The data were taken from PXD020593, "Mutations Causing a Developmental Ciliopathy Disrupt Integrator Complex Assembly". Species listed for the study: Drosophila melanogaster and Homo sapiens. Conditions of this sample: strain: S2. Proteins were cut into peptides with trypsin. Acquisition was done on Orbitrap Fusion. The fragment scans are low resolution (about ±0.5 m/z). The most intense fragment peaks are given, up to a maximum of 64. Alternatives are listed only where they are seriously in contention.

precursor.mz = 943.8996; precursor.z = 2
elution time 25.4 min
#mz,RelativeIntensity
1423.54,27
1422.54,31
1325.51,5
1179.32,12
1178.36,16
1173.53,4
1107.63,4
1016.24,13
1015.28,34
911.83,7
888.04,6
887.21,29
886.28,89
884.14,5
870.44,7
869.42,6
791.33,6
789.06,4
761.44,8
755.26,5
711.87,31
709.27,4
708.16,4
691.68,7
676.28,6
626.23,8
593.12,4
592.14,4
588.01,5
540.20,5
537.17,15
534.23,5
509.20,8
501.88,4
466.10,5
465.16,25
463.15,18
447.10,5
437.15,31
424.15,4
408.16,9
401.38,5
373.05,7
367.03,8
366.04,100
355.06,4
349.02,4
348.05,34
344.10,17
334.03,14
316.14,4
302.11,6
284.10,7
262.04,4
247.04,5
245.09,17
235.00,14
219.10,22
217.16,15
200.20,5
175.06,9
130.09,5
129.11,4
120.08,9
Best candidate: M(ox)SMVPFYEPYYC(cam)QR (95%)
Precursor error: +0.5 ppm; Intensity explained: 69%; Species: Drosophila melanogaster; Observed mass: 1885.785 Da; Order taken from the database: P9-Y10, C12-Q13
Fragment matches: 175.06 y1, 463.15 y3, 626.23 y4, 886.28 y6, 1015.28 y7, 1178.36 y8, 1325.51 y9, 1422.54 y10, 711.87 y10^2, 761.44 y11^2, 870.44 y13^2, 235.00 b2, 366.04 b3, 465.16 b4, 709.27 b6, 869.42 y6-NH3, 348.05 b3-H2O, 447.10 b4-H2O, 437.15 a4, 534.23 a5, 120.08 imm(F), 367.03 b3 isotope, 466.10 b4 isotope, 887.21 y6 isotope, 1016.24 y7 isotope, 1179.32 y8 isotope, 1423.54 y10 isotope